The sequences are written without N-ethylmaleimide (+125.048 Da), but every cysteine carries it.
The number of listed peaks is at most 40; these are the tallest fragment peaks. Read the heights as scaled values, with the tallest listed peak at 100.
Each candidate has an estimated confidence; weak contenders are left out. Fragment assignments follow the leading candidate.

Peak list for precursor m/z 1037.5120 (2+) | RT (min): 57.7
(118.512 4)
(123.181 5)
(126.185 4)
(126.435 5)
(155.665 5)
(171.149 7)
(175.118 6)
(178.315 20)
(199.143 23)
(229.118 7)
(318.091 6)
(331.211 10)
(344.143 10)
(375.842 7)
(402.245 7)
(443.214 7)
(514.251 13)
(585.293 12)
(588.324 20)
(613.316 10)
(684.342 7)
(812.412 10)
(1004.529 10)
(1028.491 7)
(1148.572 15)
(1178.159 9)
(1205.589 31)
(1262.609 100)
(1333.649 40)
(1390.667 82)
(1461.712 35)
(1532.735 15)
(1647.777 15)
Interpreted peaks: y1 +R (175.118); y3 +GV (331.211); y4 +A (402.245); y5 +W (588.324); y9 (1004.529); y11 +GS (1148.572); y12 +G (1205.589); y13 +G (1262.609); y14 +A (1333.649); y15 +G (1390.667); y16 +A (1461.712); y17 +A (1532.735); y18 +D (1647.777); b2 +VV (199.143); b6 (613.316); b9 +AGA (812.412); a2 (171.149); prec-H2O^2+ (1028.491); internal-VE (229.118); internal-VED (344.143); internal-VVED (443.214)
Peptide call: VVVEDAAGAGGGSSTEVWAGVR (0.99)
Mods: none
Chemical formula: C88H140N26O32
Intensity explained: 83%
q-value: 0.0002
Residues the ladder does not order: V3-E4, G12-S13, S14-V17, G20-V21

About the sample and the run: Species listed for the study: Yarrowia lipolytica and Rhodotorula toruloides. Recorded for this sample: strain: IFO0880; material: cells; method: label-free data-dependent acquisition, Orbitrap Fusion Lumos. The sample was digested using trypsin. Spectra were acquired by HCD fragmentation.